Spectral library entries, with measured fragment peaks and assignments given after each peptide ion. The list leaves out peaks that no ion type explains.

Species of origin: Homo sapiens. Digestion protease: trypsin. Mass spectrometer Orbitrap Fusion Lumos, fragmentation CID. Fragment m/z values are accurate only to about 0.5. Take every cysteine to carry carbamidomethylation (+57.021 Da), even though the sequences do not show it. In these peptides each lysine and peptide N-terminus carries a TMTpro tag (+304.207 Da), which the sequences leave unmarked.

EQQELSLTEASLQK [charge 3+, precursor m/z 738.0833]
451.31 33 y1
452.29 6 y1 13C
579.42 48 y2
580.52 7 y2 13C
617.40 3 b8(2+)
673.14 22 b9-H2O(2+)
681.84 5 b9(2+)
692.48 5 y3
717.31 22 b10(2+)
732.21 12 p-H2O(3+)
751.78 13 b11-H2O(2+)
779.44 5 y4
780.62 2 y4 13C
808.72 100 b12-H2O(2+)
850.59 2 y5
881.94 11 b13(2+)
932.44 3 b5
Estimated probability: 0.99

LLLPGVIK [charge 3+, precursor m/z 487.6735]
282.81 10 y2(2+)
399.88 3 b5(2+)
409.53 42 y5(2+)
449.44 100 b6(2+)
451.38 53 y1
452.42 5 y1 13C
481.76 8 p-H2O(3+)
506.03 68 b7(2+)
564.43 40 y2
565.37 5 y2 13C
644.50 22 b3
798.46 4 b5
897.65 9 b6
Estimated probability: 0.99